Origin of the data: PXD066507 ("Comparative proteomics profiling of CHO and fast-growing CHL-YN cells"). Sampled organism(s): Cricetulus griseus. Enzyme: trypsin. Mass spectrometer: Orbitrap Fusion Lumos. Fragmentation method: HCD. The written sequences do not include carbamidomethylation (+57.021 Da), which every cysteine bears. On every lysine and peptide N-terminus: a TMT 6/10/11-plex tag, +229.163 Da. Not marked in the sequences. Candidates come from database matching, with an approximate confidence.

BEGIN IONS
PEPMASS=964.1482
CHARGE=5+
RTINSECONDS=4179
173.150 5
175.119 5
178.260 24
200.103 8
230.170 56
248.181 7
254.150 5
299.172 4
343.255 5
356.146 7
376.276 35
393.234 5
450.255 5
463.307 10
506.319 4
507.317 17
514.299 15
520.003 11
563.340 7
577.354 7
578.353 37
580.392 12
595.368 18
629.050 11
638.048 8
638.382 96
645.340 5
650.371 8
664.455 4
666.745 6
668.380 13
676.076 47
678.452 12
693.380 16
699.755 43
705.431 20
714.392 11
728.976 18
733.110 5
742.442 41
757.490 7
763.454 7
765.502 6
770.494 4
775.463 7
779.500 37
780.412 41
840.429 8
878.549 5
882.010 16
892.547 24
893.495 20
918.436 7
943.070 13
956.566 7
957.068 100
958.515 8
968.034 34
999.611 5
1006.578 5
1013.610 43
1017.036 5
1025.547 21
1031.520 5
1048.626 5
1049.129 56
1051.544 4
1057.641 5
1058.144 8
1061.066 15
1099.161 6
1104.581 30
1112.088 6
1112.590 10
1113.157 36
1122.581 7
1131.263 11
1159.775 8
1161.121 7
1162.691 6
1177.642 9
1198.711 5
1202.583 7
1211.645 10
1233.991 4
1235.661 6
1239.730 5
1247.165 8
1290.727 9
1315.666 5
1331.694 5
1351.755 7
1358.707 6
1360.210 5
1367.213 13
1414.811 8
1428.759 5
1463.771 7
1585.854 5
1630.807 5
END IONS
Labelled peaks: 376.276 y1+ +K, 507.317 y2+ +M, 578.353 y3+ +A, 693.380 y4+ +D, 780.412 y5+ +S, 893.495 y6+ +I, 1006.578 y7+ +I, 1177.642 y9+ +GN, 1290.727 y10+ +I, 882.010 y12++ +KD, 968.034 y14++ +GD, 1025.547 y15++ +N(+0.98), 1061.066 y16++ +A, 1104.581 y17++ +S, 1161.121 y18++ +I, 1211.645 y19++ +T, 1247.165 y20++ +A, 1159.775 b4+, 580.392 b4++, 678.452 b6++ +PV, 728.976 b7++ +T, 779.500 b8++ +T, 520.003 b8+++, 892.547 b10++ +PE, 595.368 b10+++, 957.068 b11++ +E, 638.382 b11+++, 1013.610 b12++ +I, 676.076 b12+++, 1049.129 b13++ +A, 699.755 b13+++, 1113.157 b14++ +Q, 742.442 b14+++, 1162.691 b15++ +V, 775.463 b15+++, 1017.036 y15-NH3++, 770.494 b8-H2O++, 1239.730 b17-H2O++, 200.103 int. AQ, 299.172 int. AQV, 356.146 int. PEE, 645.340 int. N(+0.98)GDK, 230.170 tag ion
Rank 1: KQSKPVTTPEEIAQVATISAN(+0.98)GDKDIGNIISDAMK
Posterior probability: 0.98
PTMs: deamidation on N21; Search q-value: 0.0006